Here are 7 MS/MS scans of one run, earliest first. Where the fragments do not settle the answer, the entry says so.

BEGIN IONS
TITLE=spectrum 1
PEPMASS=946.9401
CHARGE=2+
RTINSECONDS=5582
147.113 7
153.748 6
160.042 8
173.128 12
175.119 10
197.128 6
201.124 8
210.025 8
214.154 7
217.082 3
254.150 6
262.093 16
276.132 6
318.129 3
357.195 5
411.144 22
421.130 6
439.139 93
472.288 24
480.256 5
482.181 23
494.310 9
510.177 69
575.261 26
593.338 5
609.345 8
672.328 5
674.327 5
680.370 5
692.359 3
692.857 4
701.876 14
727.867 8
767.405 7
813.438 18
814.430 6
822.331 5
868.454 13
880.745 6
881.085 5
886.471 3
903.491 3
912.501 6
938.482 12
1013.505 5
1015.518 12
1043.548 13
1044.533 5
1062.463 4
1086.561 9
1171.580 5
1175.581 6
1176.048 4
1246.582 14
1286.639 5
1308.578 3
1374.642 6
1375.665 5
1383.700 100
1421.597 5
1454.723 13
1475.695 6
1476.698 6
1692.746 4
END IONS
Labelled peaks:
* 175.12 = y1 +R
* 480.26 = y4 +GTF
* 593.34 = y5 +L
* 680.37 = y6 +S
* 767.41 = y7 +S
* 868.45 = y8 +T
* 1015.52 = y9 +F
* 1086.56 = y10 +A
* 1246.58 = y11 +C[+57.0215]
* 1374.64 = y12 +Q
* 1475.70 = y13 +T
* 201.12 = b2 +TV
* 173.13 = a2
* 1476.70 = y13 13C
Call: TVSETQC[+57.0215]AFTSSLGTFR isolated at M+1
Confidence in the match: low
Other possibilities: TVSETQ[+0.9840]C[+57.0215]AFTSSLGTFR (very low)
The extra dalton could be deamidation or an isotope peak.
Observed mass: 1891.866 Da (M+1 peak)

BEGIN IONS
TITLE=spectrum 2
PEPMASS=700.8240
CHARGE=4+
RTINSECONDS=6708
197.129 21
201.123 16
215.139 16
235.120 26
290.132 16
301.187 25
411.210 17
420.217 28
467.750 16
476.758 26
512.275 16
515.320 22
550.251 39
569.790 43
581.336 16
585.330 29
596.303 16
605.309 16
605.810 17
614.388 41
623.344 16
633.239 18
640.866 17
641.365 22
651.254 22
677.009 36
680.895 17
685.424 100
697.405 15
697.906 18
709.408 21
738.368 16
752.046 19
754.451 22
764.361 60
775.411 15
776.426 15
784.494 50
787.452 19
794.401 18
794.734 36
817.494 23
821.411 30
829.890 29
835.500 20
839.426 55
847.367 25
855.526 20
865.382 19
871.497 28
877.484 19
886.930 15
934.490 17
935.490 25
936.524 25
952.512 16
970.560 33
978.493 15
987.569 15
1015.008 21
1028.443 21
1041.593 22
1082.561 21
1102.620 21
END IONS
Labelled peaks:
* 550.25 = y5
* 764.36 = y13^2
* 829.89 = y14^2 +M
* 235.12 = b2 +HP
* 651.25 = b5 +WDD
* 865.38 = b7 +IT
* 1028.44 = b8 +Y
* 633.24 = b5-H2O
* 847.37 = b7-H2O
Call: HPWDDITYIMPDHLQHLHPASFE isolated at M+1
Confidence in the match: moderate
Other possibilities: HPWDDITYIMPDHLQ[+0.9840]HLHPASFE (very low)
The extra dalton could be deamidation or an isotope peak.
Protein: ATP-citrate synthase (NEMVEDRAFT_v1g211386, A7SFA3); Residues: 1067-1089; Observed mass: 2799.267 Da (M+1 peak)

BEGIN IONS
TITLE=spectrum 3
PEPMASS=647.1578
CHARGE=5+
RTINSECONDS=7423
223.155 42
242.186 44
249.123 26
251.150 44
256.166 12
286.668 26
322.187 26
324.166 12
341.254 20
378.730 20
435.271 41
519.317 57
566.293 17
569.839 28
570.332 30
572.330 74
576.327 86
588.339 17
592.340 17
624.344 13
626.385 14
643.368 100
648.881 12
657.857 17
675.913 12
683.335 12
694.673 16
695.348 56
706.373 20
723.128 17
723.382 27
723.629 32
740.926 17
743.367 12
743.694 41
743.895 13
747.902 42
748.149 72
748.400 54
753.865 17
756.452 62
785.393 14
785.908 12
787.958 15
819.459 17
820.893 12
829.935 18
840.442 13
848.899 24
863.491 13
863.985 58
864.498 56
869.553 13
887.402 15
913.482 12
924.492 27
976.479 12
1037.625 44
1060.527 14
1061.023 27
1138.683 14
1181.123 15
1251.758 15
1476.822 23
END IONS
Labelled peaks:
* 435.27 = y3 +FIR
* 572.33 = y4 +H
* 286.67 = y4^2
* 643.37 = y5 +A
* 322.19 = y5^2
* 756.45 = y6 +I
* 378.73 = y6^2
* 1037.63 = y9 +PAI
* 519.32 = y9^2
* 1138.68 = y10 +T
* 569.84 = y10^2
* 1251.76 = y11 +I
* 626.39 = y11^2
* 675.91 = y12^2 +V
* 787.96 = y14^2 +SH
* 819.46 = y21^3
* 242.19 = b2 +LK
* 341.25 = b3 +V
* 1181.12 = b21^2
* 324.17 = internal VSH
Call: LKVFDGNKNYYDVVSHVITPAIIAHFIR isolated at M+2
Confidence in the match: high
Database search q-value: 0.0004; Protein: Uncharacterized protein (NEMVEDRAFT_v1g247592, A7SV43); Residues: 433-460; Observed mass: 3230.753 Da (M+2 peak); Order taken from the database: L1-K2, F4-N7, K8-V14, S15-H16, P20-A21, F26-R28

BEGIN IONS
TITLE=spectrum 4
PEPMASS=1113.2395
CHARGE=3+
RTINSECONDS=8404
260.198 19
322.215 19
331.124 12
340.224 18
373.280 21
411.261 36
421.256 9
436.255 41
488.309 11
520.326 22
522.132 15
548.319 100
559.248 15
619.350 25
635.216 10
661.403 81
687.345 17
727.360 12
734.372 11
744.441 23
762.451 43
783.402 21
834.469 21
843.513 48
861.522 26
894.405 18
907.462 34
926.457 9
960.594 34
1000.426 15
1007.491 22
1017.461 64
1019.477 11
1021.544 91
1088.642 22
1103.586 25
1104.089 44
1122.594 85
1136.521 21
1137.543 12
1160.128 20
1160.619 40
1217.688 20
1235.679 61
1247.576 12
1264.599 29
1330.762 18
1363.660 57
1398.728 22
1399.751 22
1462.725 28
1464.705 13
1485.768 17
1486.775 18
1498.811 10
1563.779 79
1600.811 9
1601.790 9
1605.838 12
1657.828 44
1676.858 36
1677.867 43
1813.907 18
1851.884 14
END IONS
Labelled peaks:
* 421.26 = y3 +FVR
* 1021.54 = y8
* 1122.59 = y9 +T
* 1235.68 = y10 +I
* 1398.73 = y11 +Y
* 1485.77 = y12 +S
* 1600.81 = y13 +D
* 1657.83 = y14 +G
* 1160.13 = y20^2
* 331.12 = b3 +NSE
* 1017.46 = b9
* 783.40 = b14^2
* 907.46 = y7-NH3
* 1000.43 = b9-NH3
* 436.26 = internal PPLQ
* 559.25 = internal PFNAE
* 1486.78 = y12 13C
Call: NSEKPFNAEPPLQLLGDSYITPNELFFVR isolated at M+2
Confidence in the match: high
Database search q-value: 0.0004; Protein: sulfite oxidase (NEMVEDRAFT_v1g228729, A7RTU7); Residues: 107-135; Observed mass: 3336.697 Da (M+2 peak); Order taken from the database: N1-E3, K4-E9, P10-L14, P22-F26, F27-R29

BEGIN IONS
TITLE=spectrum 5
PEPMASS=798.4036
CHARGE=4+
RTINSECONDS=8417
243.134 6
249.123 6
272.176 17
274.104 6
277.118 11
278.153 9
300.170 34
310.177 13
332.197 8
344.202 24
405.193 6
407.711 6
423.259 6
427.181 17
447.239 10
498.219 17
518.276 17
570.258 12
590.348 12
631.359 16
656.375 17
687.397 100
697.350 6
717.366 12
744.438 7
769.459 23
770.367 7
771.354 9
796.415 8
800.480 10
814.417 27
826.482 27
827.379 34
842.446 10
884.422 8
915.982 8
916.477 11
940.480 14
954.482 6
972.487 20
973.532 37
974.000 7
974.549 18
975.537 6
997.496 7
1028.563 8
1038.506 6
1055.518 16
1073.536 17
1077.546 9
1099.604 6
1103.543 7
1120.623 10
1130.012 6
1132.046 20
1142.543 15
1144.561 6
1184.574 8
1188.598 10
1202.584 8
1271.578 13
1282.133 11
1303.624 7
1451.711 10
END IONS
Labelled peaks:
* 590.35 = y5
* 687.40 = y6 +P
* 344.20 = y6^2
* 800.48 = y7 +L
* 842.45 = y14^2
* 915.98 = y15^2 +F
* 1103.54 = y18^2 +MED
* 1132.05 = y19^2 +G
* 1188.60 = y20^2 +I
* 954.48 = y25^3
* 814.42 = b8
* 427.18 = b4-NH3
* 498.22 = b5-NH3
* 697.35 = b7-H2O
* 796.42 = b8-H2O
* 1130.01 = b20-H2O^2
* 274.10 = internal SDA
* 916.48 = y15^2 13C
Call: QLSDAISVIGMEDFPDKWEDLLPGMVKR isolated at M+1
Confidence in the match: high
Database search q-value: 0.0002; Protein: Exportin-2 (NEMVEDRAFT_v1g185581, A7S4K7); Residues: 68-95; Observed mass: 3189.585 Da (M+1 peak); Order taken from the database: Q1-S3, D4-V8, M11-D13, P15-L21, G24-R28

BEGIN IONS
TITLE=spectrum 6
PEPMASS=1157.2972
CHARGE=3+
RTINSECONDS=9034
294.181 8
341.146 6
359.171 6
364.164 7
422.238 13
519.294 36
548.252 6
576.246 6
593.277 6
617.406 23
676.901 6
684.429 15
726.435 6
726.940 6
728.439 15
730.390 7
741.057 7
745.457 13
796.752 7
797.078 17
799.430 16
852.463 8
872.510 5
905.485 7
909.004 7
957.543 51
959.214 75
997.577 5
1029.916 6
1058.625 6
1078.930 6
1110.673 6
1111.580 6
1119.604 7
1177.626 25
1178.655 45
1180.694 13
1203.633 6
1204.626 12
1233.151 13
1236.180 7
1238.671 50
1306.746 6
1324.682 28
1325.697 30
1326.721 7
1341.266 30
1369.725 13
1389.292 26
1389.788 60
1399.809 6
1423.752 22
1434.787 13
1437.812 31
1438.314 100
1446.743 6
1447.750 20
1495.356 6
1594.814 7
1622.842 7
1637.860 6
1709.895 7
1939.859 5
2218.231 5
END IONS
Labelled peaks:
* 294.18 = y2 +FK
* 617.41 = y5 +PIL
* 745.46 = y6 +Q
* 957.54 = y8 +PD
* 1177.63 = y10 +GY
* 1324.68 = y11 +F
* 1423.75 = y12 +V
* 1637.86 = y14 +DV
* 1178.66 = y21^2
* 1236.18 = y22^2 +N[+0.9840]
* 1341.27 = y24^2 +PL
* 1389.79 = y25^2 +P
* 1438.31 = y26^2 +P
* 593.28 = b5
* 728.44 = y6-NH3
* 422.24 = y7-NH3^2
* 364.16 = b3-H2O
* 576.25 = b5-NH3
* 341.15 = internal PDQ
* 359.17 = internal FPN
Call: FSFPNPPPLN[+0.9840]PPILGLKDVVFGYPDQPILFK isolated at M+2
Confidence in the match: high
Protein: ATP-binding cassette sub-family F member 1 (NEMVEDRAFT_v1g172449, A7SNE4); Residues: 336-366; Observed mass: 3468.870 Da (M+2 peak); Order taken from the database: F1-N5, P8-L9, P11-K17, D18-V19, G22-Y23, P24-D25, P27-L29, F30-K31

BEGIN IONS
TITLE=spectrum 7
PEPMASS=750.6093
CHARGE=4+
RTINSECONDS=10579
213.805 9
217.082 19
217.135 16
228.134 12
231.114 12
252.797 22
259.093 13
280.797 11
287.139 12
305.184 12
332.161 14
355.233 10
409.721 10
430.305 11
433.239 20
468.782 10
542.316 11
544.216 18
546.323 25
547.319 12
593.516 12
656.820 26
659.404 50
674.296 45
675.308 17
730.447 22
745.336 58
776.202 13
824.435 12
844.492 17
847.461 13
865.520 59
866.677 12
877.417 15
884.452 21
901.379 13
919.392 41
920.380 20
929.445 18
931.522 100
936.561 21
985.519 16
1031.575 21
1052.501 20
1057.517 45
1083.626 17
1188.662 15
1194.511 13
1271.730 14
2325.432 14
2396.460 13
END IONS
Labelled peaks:
* 305.18 = y3 +SAK
* 433.24 = y4 +Q
* 546.32 = y5 +I
* 659.40 = y6 +L
* 730.45 = y7 +A
* 844.49 = y8 +N
* 931.52 = y9 +S
* 1188.66 = y12 +SAV
* 919.39 = b8
* 1194.51 = b11 +FAG
* 1083.63 = y11-H2O
* 542.32 = y11-H2O^2
* 544.22 = b5-H2O
* 901.38 = b8-H2O
* 355.23 = internal LIQ
Call: EMGPFEEVFAGLEEMNSAVSNALIQSAK isolated at M+1
Confidence in the match: high
Other possibilities: EMGPFEEVFAGLEEMN[+0.9840]SAVSNALIQSAK (very low)
The extra dalton could be deamidation or an isotope peak.
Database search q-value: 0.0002; Protein: Uncharacterized protein (NEMVEDRAFT_v1g248025, A7SXZ3); Residues: 71-98; Observed mass: 2998.408 Da (M+1 peak); Order taken from the database: E1-V8, F9-G11, L12-N16, S17-V19, S26-K28

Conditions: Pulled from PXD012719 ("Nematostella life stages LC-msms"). Biological source: Nematostella vectensis. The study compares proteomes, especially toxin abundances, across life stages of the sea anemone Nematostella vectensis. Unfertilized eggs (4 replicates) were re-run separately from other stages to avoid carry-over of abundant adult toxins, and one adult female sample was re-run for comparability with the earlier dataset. Proteins were subjected to digestion with trypsin. Precursors were fragmented using HCD; instrument: Q Exactive.